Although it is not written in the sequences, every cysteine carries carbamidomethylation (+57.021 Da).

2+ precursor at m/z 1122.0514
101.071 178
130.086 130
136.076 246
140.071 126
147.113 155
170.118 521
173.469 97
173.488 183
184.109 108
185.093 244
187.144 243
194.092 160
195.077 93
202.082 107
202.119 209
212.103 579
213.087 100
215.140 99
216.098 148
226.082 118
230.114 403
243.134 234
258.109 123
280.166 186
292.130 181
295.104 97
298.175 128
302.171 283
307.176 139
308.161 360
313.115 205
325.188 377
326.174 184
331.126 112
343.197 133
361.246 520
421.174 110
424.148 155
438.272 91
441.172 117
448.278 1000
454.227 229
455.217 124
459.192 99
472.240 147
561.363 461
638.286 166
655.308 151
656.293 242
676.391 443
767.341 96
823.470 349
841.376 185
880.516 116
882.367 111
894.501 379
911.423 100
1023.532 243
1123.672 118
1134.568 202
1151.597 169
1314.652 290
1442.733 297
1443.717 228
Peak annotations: 101.07 a1; 130.09 y1-NH3; 136.08 immonium Y; 147.11 y1; 187.14 int. TI-CO; 202.08 int. NS; 202.12 a2; 212.10 b2-H2O; 213.09 b2-NH3; 215.14 int. TI; 216.10 int. SQ; 230.11 b2; 243.13 int. IE; 258.11 int. QE; 292.13 int. YQ; 302.17 int. SK[hydroxyisobutyryl]; 313.12 int. ENS-H2O; 325.19 b3-H2O; 326.17 b3-NH3; 331.13 int. ENS; 343.20 b3; 361.25 y2; 421.17 int. YQE; 448.28 y3; 454.23 b4-H2O; 455.22 b4-NH3; 472.24 b4; 561.36 y4; 655.31 b6-H2O; 656.29 b6-NH3; 676.39 y5; 823.47 y6; 841.38 b8-NH3; 894.50 y7; 911.42 b9-H2O; 1023.53 y8; 1134.57 y9-NH3; 1151.60 y9; 1314.65 y10; 1442.73 y12
Rank 1: QTIENSQGAYQEAFDISK[hydroxyisobutyryl]K
Estimated confidence: 85%
Alternative assignments: n/a
Calculated mass: 2242.0754 Da; Mass error: +5.7 ppm; Share of listed intensity explained: 72%; Backbone bonds with an ion: 14 of 18; Source protein: 14-3-3 protein theta (Ywhaq, P68254); Species: Mus musculus; Order not fixed by the main ion series: Q1-T2, N5-Q7, G8-A9

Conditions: The sample was obtained from Mus musculus. Proteolytic enzyme: trypsin. Instrument: Q Exactive Plus (fragmentation by HCD).